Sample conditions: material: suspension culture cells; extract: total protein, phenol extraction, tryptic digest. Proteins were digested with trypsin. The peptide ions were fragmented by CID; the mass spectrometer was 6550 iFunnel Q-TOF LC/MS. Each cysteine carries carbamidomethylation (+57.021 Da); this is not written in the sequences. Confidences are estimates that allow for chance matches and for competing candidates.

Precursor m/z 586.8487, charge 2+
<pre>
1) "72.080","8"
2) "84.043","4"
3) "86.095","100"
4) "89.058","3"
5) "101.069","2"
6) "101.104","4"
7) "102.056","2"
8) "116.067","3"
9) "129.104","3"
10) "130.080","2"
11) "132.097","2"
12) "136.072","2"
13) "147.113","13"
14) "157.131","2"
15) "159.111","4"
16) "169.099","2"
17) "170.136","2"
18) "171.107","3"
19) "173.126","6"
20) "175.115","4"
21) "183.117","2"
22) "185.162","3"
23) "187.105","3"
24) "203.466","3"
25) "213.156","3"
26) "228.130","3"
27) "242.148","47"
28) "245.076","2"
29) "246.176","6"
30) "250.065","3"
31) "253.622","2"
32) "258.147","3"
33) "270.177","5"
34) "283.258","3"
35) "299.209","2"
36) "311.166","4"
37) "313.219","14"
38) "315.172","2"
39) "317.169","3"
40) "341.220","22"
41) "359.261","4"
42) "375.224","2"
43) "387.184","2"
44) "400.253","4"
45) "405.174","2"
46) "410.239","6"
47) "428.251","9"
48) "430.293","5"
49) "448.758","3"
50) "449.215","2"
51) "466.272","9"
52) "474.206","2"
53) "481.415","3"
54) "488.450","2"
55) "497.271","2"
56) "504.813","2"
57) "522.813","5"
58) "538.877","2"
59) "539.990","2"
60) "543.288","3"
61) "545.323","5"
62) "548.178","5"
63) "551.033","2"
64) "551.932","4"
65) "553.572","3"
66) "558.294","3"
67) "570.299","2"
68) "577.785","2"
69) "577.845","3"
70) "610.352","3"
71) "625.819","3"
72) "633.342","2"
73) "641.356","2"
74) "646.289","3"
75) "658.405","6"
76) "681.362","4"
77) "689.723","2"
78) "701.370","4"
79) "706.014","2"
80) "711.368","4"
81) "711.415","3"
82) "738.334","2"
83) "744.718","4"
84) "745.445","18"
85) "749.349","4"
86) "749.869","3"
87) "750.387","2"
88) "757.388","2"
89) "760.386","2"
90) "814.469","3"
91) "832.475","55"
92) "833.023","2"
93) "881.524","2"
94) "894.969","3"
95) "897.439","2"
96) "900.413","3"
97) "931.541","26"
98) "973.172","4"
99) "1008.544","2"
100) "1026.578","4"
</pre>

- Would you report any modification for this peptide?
  Modifications to report: none.

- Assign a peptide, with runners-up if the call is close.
  AGIVSSLDALVK
Confidence: 99%

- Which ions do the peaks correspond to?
  72.08 imm. V
86.10 imm. L/I
101.07 a2
147.11 y1
159.11 int. VS-CO
187.11 int. VS
242.15 b3
246.18 y2
313.22 a4
341.22 b4
359.26 y3
387.18 int. SLDA
400.25 a5
410.24 b5-H2O
428.25 b5
430.29 y4
466.27 y9^2
497.27 b6-H2O
522.81 y10^2
545.32 y5
577.85 precursor-H2O^2
610.35 b7-H2O
658.41 y6
745.45 y7
814.47 y8-H2O
832.48 y8
931.54 y9
1026.58 b11